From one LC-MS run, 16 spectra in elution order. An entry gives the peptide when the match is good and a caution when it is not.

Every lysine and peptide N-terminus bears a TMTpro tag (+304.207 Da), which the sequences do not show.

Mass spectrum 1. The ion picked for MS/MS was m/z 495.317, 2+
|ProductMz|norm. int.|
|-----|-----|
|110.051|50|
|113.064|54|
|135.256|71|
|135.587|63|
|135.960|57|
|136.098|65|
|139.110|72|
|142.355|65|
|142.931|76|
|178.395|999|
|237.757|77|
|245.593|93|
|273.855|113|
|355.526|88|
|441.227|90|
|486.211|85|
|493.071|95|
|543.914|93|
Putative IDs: none found
Neutral mass: 988.619 Da

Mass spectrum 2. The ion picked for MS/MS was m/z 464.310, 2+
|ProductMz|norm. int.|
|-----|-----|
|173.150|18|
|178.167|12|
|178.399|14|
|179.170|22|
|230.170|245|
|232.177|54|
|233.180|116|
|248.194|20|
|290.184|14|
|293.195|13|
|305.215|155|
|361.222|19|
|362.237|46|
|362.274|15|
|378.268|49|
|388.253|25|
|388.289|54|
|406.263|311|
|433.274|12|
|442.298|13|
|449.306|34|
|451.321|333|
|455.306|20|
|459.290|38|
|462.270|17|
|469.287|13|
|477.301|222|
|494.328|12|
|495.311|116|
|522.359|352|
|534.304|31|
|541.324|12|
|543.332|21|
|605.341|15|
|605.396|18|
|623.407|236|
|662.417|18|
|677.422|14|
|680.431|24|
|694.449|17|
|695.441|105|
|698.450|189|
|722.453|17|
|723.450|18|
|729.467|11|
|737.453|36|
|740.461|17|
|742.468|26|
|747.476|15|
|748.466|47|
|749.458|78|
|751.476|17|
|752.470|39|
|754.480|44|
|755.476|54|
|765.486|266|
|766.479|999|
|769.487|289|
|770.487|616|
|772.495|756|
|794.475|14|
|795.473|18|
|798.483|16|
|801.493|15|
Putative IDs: none found
Neutral mass: 926.605 Da

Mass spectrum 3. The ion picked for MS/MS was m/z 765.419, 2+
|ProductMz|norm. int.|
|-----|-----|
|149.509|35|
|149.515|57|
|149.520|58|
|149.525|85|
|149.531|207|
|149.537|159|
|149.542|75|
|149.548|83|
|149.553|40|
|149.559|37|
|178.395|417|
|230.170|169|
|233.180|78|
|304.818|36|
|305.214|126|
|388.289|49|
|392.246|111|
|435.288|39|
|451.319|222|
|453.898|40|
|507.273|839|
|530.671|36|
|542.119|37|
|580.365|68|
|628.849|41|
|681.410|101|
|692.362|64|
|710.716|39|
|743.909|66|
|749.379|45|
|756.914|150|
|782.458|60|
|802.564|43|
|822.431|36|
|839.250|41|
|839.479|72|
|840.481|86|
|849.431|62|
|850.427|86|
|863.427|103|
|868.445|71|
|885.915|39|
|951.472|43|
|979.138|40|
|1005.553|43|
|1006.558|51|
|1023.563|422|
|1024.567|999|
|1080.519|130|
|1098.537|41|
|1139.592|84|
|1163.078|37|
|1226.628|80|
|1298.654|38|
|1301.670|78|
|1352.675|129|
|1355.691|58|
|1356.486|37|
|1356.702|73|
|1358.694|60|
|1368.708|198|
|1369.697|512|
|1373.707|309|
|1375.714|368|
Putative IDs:
* SDPSGTTEK, probability 0.95
Calculated mass: 1528.8230 Da
Intensity explained: 27%
Neutral mass: 1528.823 Da
Fragment assignments: [(305.214, "intact tag"), (392.246, "b1"), (451.319, "y1"), (507.273, "b2"), (580.365, "y2"), (681.410, "y3"), (782.458, "y4"), (839.479, "y5"), (849.431, "b6"), (1005.553, "y7-H2O"), (1006.558, "y7-H2O M+1"), (1023.563, "y7")]

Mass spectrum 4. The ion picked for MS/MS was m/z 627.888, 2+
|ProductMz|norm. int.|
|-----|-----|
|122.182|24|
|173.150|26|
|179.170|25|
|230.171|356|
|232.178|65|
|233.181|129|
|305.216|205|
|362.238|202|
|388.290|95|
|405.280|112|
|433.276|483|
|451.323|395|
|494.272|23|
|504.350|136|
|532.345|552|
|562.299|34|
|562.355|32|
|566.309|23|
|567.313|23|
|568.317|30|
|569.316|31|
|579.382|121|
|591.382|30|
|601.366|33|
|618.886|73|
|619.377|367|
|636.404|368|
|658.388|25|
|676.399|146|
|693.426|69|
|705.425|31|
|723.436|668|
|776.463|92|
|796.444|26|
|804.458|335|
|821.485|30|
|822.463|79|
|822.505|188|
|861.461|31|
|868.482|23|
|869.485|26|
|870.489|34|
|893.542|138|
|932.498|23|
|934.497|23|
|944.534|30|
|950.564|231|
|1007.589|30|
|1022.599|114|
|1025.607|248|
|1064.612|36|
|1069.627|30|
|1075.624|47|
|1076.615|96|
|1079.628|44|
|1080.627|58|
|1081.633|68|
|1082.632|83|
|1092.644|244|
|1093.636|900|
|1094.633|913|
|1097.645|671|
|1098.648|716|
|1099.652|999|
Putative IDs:
* GAVSGQK, probability 0.95
Calculated mass: 1253.7589 Da
Intensity explained: 41%
Neutral mass: 1253.761 Da
Fragment assignments: [(305.216, "intact tag"), (362.238, "b1"), (405.280, "a2"), (433.276, "b2"), (451.323, "y1"), (504.350, "a3"), (532.345, "b3"), (562.355, "y2-NH3"), (579.382, "y2"), (591.382, "a4"), (601.366, "b4-H2O"), (618.886, "p-H2O²⁺"), (619.377, "b4"), (636.404, "y3"), (658.388, "b5-H2O"), (676.399, "b5"), (705.425, "y4-H2O"), (723.436, "y4"), (776.463, "a6"), (804.458, "b6"), (822.505, "y5"), (893.542, "y6")]

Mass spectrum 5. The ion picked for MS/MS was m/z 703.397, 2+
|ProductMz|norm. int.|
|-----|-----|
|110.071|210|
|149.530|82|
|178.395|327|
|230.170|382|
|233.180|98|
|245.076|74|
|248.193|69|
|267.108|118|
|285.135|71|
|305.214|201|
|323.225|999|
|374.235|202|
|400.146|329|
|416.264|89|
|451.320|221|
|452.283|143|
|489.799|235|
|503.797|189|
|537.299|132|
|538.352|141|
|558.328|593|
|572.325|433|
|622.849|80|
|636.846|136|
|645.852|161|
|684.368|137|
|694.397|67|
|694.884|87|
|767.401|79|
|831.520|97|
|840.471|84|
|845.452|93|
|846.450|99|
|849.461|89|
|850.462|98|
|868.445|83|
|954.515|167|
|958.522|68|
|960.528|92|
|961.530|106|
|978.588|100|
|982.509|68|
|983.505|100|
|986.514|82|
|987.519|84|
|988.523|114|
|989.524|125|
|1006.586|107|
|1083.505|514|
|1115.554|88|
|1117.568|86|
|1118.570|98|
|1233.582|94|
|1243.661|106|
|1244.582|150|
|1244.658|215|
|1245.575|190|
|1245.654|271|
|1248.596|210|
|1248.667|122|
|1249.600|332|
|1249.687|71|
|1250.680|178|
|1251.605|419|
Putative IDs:
* FNSNTSK, probability 0.70
Neutral mass: 1404.779 Da
Fragment assignments: [(305.214, "intact tag"), (451.320, "y1"), (452.283, "b1"), (538.352, "y2"), (694.397, "p-H2O²⁺"), (694.884, "p-NH3²⁺"), (767.401, "b4"), (840.471, "y5"), (868.445, "b5"), (954.515, "y6")]

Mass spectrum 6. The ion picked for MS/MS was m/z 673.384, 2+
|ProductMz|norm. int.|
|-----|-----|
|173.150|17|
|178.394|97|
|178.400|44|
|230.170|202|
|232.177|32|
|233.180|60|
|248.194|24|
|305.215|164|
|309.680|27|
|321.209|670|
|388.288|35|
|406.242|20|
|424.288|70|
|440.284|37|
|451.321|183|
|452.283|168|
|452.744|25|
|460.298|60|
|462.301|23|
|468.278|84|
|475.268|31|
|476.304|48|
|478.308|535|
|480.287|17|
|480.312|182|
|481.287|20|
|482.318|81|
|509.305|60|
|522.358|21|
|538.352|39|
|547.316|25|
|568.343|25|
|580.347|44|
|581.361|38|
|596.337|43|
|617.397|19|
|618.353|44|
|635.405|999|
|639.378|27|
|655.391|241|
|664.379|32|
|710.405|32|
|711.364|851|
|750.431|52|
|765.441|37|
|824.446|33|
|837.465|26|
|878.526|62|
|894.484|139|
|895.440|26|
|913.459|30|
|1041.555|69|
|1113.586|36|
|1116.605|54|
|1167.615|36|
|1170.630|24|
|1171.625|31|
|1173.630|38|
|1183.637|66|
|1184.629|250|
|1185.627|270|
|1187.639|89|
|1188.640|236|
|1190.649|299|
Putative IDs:
* FGSDPSK, probability 0.90
Calculated mass: 1344.7535 Da
Intensity explained: 39%
Neutral mass: 1344.753 Da
Fragment assignments: [(305.215, "intact tag"), (424.288, "a1"), (451.321, "y1"), (452.283, "b1"), (509.305, "b2"), (538.352, "y2"), (568.343, "a3"), (596.337, "b3"), (617.397, "y3-H2O"), (635.405, "y3"), (664.379, "p-H2O²⁺"), (711.364, "b4"), (750.431, "y4"), (837.465, "y5"), (894.484, "y6")]

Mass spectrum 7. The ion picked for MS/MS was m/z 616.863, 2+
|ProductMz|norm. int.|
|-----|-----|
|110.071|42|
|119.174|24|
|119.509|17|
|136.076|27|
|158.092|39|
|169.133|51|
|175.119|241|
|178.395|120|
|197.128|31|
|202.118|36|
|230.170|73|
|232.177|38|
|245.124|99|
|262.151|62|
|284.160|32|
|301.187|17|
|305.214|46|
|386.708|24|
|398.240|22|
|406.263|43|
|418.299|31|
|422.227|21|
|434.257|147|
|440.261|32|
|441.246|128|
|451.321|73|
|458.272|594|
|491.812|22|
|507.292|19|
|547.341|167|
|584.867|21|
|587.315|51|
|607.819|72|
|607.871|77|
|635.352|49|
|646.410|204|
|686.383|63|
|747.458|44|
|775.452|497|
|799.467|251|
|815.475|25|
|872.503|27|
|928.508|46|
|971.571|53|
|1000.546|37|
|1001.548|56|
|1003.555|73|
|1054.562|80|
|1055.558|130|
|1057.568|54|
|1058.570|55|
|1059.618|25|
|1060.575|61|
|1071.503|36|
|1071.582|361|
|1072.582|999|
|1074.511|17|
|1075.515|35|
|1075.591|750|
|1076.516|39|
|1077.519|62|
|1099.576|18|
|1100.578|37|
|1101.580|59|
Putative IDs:
* ELVSLPDR, probability 0.35
Neutral mass: 1231.711 Da
Fragment assignments: [(158.092, "y1-NH3"), (175.119, "y1"), (305.214, "intact tag"), (406.263, "a1"), (434.257, "b1"), (547.341, "b2"), (587.315, "y5"), (646.410, "b3"), (686.383, "y6"), (799.467, "y7")]

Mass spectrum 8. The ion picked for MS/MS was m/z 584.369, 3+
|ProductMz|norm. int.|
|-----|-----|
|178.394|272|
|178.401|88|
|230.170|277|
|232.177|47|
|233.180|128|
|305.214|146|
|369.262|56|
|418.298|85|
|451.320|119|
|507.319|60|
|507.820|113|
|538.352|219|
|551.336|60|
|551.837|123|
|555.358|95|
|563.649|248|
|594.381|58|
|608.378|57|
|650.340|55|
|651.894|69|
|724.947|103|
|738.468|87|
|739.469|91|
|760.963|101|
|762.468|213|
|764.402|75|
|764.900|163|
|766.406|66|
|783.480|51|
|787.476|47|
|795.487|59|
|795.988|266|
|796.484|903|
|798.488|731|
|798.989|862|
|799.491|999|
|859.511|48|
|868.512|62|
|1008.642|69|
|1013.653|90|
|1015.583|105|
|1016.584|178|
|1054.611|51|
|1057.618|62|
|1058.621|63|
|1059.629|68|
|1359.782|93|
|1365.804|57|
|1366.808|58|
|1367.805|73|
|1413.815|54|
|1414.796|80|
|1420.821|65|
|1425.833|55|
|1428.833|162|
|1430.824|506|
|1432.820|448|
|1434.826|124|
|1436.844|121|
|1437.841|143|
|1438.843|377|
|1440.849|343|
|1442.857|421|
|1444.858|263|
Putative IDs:
* KFESISK, probability 0.20
* KFESLSK, probability 0.20
Neutral mass: 1750.085 Da
Fragment assignments for the leading candidate: [(305.214, "intact tag"), (369.262, "b1²⁺"), (451.320, "y1"), (507.319, "b3²⁺"), (538.352, "y2"), (738.468, "y4")]

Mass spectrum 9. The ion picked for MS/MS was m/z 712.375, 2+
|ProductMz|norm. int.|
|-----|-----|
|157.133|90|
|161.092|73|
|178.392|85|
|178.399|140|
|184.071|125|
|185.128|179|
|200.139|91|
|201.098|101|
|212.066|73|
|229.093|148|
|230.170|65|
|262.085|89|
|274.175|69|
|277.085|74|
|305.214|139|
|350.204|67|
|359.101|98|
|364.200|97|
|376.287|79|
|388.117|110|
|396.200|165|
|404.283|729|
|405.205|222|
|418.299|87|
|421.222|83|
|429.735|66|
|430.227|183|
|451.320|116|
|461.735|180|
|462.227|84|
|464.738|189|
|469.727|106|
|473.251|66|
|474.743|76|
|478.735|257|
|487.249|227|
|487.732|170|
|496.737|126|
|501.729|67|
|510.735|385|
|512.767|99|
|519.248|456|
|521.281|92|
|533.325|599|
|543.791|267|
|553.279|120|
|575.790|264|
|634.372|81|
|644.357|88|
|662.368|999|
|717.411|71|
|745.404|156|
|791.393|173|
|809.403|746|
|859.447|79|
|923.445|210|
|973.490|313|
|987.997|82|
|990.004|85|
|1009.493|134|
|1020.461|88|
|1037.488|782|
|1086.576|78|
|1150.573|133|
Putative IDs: unidentified
Neutral mass: 1422.735 Da

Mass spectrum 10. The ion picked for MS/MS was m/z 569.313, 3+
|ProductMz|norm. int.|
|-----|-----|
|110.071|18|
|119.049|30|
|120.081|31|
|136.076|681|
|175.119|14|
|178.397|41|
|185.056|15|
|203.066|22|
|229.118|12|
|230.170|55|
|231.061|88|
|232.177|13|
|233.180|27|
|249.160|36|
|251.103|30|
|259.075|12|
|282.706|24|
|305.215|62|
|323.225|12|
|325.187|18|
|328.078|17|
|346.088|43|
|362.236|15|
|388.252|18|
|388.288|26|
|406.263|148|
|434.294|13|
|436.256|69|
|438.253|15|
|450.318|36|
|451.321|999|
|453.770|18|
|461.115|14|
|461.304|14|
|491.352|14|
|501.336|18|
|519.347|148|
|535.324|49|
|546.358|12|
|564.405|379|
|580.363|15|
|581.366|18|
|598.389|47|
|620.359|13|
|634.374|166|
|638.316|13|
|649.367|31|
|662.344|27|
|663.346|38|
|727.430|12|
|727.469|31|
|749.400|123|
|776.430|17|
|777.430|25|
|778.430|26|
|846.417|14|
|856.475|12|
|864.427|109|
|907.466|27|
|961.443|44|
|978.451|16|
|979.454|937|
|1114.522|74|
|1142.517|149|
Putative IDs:
* TLDDDDYIK, probability 0.90
Calculated mass: 1704.9067 Da
Intensity explained: 82%
Neutral mass: 1704.917 Da
Fragment assignments: [(136.076, "immonium Y"), (203.066, "internal-DD-CO"), (229.118, "internal-LD"), (231.061, "internal-DD"), (282.706, "y2²⁺"), (305.215, "intact tag"), (346.088, "internal-DDD"), (406.263, "b1"), (434.294, "y1-NH3"), (451.321, "y1"), (461.115, "internal-DDDD"), (491.352, "a2"), (501.336, "b2-H2O"), (519.347, "b2"), (564.405, "y2"), (634.374, "b3"), (727.469, "y3"), (749.400, "b4"), (846.417, "b5-H2O"), (864.427, "b5"), (961.443, "b6-H2O"), (979.454, "b6"), (1114.522, "a7"), (1142.517, "b7")]

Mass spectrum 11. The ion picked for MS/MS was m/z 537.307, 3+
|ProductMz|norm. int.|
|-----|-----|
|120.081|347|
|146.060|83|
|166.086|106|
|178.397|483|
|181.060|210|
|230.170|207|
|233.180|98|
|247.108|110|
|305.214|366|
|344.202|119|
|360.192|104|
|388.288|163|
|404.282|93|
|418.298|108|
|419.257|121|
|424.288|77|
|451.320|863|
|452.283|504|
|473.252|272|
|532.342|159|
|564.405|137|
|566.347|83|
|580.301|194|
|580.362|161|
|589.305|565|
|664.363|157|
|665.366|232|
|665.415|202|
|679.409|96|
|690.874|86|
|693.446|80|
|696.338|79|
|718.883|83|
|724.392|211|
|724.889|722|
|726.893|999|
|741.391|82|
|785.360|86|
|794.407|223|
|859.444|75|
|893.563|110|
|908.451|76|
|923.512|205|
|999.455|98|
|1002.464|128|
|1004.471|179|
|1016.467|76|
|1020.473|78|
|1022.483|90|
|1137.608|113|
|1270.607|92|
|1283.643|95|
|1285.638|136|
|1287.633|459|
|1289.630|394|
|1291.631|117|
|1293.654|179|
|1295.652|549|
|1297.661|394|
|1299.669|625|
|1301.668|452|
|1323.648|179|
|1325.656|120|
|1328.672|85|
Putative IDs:
* VPWEEDVK, probability 0.40
Neutral mass: 1608.899 Da
Fragment assignments: [(305.214, "intact tag"), (404.282, "b1"), (451.320, "y1"), (665.415, "y3"), (923.512, "y5")]

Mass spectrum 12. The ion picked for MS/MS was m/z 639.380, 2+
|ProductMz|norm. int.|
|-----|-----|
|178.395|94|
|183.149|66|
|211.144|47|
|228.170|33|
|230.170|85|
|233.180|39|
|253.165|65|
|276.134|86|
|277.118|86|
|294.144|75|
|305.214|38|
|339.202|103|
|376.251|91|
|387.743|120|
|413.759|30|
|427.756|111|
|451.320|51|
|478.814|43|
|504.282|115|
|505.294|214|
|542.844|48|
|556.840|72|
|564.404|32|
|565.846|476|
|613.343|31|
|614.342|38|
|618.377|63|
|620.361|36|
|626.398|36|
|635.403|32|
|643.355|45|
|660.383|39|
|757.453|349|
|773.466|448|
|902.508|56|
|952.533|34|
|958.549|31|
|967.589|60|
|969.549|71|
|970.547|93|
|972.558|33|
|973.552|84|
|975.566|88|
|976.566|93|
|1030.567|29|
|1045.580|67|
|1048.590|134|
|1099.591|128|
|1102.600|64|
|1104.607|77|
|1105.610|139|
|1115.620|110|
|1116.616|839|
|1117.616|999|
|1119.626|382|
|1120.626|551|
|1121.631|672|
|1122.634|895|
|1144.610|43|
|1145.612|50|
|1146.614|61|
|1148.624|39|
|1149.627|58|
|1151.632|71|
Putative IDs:
* AELESRIR, probability 0.20
* AEIESRLR, probability 0.10
Neutral mass: 1276.745 Da
Fragment assignments for the leading candidate: [(305.214, "intact tag"), (376.251, "b1"), (505.294, "b2"), (618.377, "b3"), (643.355, "y5-NH3"), (660.383, "y5"), (773.466, "y6"), (902.508, "y7"), (972.558, "b6-H2O")]

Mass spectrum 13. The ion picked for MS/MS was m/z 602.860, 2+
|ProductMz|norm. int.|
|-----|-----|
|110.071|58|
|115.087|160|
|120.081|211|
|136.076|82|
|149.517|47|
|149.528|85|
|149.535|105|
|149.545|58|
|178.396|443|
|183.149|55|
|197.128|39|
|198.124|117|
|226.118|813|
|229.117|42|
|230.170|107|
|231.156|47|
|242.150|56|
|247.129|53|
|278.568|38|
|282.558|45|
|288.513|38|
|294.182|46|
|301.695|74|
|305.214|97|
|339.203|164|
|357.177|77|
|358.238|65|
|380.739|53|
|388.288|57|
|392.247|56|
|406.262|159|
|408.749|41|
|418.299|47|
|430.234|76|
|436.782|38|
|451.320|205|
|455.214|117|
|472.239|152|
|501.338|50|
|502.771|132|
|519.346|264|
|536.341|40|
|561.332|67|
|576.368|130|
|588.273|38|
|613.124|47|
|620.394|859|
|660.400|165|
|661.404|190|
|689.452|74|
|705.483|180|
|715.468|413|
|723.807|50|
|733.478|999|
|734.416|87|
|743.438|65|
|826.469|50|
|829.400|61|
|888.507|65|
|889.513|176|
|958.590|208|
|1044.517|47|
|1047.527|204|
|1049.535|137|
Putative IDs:
* TITLPQLD, probability 0.70
Neutral mass: 1203.705 Da
Fragment assignments: [(229.117, "y2-H2O"), (247.129, "y2"), (305.214, "intact tag"), (339.203, "internal-LPQ"), (357.177, "y3-H2O"), (406.262, "b1"), (455.214, "y4-NH3"), (472.239, "y4"), (501.338, "b2-H2O"), (519.346, "b2"), (620.394, "b3"), (705.483, "a4"), (715.468, "b4-H2O"), (733.478, "b4"), (958.590, "b6")]

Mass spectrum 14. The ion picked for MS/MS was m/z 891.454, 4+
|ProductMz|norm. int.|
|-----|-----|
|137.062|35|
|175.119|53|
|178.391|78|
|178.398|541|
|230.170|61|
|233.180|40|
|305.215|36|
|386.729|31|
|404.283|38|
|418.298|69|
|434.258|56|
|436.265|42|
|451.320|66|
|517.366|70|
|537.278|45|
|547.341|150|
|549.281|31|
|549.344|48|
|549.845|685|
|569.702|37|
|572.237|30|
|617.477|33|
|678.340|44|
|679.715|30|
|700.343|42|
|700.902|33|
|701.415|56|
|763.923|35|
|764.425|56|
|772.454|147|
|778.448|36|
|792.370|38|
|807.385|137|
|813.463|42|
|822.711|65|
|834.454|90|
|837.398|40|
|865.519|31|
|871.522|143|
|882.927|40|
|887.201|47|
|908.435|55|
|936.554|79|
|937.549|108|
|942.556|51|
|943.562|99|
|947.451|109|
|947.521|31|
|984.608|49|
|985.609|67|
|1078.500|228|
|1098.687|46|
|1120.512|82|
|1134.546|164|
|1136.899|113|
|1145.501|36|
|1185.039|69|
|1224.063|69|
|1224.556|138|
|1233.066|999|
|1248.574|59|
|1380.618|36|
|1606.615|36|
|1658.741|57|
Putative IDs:
* VKFDPPDFDENNLFRPTDEISESSR, probability 0.90
Calculated mass: 3561.7873 Da
Intensity explained: 45%
Neutral mass: 3561.787 Da
Fragment assignments: [(175.119, "y1"), (305.215, "intact tag"), (404.283, "b1"), (549.845, "b4²⁺"), (572.237, "internal-PPDFD"), (678.340, "y6"), (807.385, "y7"), (882.927, "y15²⁺"), (887.201, "p-NH3⁴⁺"), (947.451, "y16²⁺"), (1078.500, "y18²⁺"), (1098.687, "b4"), (1120.512, "y10"), (1224.063, "y21-H2O²⁺"), (1224.556, "y21-NH3²⁺"), (1233.066, "y21²⁺")]

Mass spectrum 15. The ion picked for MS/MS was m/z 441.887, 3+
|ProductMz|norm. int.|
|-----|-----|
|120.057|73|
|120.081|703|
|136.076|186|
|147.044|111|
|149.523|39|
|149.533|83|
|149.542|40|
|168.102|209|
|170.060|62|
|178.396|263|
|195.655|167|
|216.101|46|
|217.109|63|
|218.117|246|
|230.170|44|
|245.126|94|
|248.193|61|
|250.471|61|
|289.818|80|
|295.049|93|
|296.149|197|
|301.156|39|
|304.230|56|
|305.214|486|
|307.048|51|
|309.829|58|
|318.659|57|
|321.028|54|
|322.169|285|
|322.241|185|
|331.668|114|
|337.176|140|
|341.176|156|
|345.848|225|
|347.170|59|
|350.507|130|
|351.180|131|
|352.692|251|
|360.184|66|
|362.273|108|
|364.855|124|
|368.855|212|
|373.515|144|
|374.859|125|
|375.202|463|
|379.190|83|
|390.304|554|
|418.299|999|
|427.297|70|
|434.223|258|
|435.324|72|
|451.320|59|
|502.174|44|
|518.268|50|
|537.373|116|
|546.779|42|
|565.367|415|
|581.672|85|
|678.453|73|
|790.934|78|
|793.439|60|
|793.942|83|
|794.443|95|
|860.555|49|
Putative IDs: not identified
Neutral mass: 1322.639 Da

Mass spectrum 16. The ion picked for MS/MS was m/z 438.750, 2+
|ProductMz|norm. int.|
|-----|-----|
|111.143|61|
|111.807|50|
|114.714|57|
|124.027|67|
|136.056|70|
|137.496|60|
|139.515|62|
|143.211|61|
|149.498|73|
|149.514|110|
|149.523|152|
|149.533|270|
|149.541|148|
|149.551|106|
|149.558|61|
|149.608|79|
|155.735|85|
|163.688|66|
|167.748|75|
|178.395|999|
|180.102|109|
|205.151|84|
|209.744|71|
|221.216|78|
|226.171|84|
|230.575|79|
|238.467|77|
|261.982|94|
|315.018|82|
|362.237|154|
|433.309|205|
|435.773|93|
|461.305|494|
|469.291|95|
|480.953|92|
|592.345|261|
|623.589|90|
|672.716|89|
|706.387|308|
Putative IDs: not identified
Neutral mass: 875.485 Da

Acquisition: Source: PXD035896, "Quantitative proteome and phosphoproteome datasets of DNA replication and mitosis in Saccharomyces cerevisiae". The analysed material came from Saccharomyces cerevisiae. The study profiles proteome and phosphoproteome changes during S-phase progression and mitotic arrest in budding yeast. Triplicate cultures were synchronized in G1 with alpha factor and released into fresh medium (harvested at 30 and 40 min, early and late S-phase) or into nocodazole (harvested at 90 min, mitotic arrest). Samples were multiplexed with TMT isobaric tags. Sample details: strain: W303; material: cells; genotype: wild type; medium: YEPD (yeast extract, peptone, glucose); method: TMT isobaric labelling. Protease used: trypsin. Fragmented using HCD.